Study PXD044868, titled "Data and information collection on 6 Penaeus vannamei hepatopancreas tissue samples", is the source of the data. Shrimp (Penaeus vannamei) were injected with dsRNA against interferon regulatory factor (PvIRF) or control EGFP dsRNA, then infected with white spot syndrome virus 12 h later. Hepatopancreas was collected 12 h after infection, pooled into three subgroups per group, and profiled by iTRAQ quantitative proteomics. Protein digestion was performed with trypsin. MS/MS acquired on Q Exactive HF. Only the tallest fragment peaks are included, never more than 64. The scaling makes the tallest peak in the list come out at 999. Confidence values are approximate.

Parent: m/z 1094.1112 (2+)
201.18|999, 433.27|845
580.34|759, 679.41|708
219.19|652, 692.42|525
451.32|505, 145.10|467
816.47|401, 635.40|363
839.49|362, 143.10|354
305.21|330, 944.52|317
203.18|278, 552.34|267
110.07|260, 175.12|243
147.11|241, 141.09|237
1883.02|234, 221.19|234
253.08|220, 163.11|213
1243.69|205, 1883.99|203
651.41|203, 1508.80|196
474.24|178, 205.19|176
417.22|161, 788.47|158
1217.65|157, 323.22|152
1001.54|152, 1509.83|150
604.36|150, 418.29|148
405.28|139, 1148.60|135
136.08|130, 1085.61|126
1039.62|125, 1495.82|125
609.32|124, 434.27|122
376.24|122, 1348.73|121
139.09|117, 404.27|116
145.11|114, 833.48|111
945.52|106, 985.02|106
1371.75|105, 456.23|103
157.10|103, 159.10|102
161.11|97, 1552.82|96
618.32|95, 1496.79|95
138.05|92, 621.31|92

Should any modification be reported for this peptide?
Yes, list an iTRAQ 8-plex tag on the N-terminus and an iTRAQ 8-plex tag on K14.

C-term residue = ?
It is lysine (K).

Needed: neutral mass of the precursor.
(m/z − 1.00728) × 2 = 2186.208 Da.

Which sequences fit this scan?
  [+304.2054]-QFVHQGFSIFGPSK[+304.2054] (confident)

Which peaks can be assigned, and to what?
mz,ion
110.07,imm H
405.28,a1
433.27,b1
451.32,y1
552.34,a2
580.34,b2
609.32,b8-H2O(2+)
618.32,b8(2+)
635.40,y3
651.41,a3
679.41,b3
692.42,y4
788.47,a4
816.47,b4
839.49,y5
944.52,b5
1001.54,b6
1039.62,y7
1085.61,precursor-NH3(2+)
1148.60,b7
1217.65,b8-H2O
1243.69,y9
1348.73,b9
1371.75,y10
1495.82,b10
1508.80,y11
1552.82,b11

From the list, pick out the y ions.
y1, y3, y4, y5, y7, y9, y10 and y11.

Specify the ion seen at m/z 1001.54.
Assignment for m/z 1001.54: b6, i.e. the first 6 residues (QFVHQG), charge 1+.

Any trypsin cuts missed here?
None.

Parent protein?
Uncharacterized protein (C7M84_001922, A0A423TSC7), residues 81 to 94; it is shared, with other genes numbering 1.